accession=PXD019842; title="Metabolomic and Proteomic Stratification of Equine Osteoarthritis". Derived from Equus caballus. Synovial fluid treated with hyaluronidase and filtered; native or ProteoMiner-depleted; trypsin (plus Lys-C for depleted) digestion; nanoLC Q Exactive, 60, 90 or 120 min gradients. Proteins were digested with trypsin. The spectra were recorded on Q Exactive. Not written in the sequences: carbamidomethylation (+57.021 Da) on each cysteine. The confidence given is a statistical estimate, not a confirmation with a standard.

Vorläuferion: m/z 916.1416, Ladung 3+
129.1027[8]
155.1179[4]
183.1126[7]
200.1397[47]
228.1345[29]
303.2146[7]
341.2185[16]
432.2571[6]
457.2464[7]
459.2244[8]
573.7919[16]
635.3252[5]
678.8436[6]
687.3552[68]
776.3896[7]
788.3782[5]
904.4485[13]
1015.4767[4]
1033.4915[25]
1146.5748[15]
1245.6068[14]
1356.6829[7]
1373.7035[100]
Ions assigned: 1373.7035: b13 | 687.3552: b13++ | 129.1027: y1-H2O | 1356.6829: b13-NH3 | 678.8436: b13-NH3++ | 200.1397: int. LN-CO | 228.1345: int. LN | 341.2185: int. LNL
Putative peptide: ESEATSVTERGILDLNLRNCLIDK
Estimated probability: 60%
Measured neutral mass: 2745.403 Da